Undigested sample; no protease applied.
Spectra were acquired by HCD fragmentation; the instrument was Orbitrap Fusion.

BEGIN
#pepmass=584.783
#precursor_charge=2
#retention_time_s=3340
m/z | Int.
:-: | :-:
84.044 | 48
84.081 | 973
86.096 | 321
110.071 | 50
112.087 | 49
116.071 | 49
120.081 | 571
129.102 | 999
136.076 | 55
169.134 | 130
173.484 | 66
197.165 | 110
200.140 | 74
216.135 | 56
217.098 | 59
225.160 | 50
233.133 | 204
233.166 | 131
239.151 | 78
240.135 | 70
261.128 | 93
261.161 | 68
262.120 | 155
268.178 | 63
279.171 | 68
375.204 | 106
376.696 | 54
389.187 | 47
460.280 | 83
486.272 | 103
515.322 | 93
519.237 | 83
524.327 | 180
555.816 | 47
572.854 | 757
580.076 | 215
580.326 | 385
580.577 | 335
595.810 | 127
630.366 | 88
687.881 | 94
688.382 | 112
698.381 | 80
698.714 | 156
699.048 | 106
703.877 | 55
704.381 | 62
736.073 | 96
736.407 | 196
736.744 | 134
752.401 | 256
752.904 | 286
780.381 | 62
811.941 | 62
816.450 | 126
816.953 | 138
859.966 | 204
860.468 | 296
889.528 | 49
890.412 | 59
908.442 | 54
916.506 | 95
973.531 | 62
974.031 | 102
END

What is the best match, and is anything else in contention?
M[Oxidation]LQEDEKFL
Conf.: 0.99
Other possibilities: none found

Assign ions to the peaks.
y2 279.171; y6 780.381; y7 908.442; b2 261.128; b3 389.187; b8++ 519.237; y2-H2O 261.161; a2 233.133; imm(E-H2O) 84.044; imm(K-NH3) 84.081; imm(L/I) 86.096; imm(F) 120.081

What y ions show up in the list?
y2, y6 and y7.

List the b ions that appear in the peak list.
b2, b3 and b8.

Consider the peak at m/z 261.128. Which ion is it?
m/z: 261.128 | Ion: b2 | Description: the first 2 residues (ML), charge 1+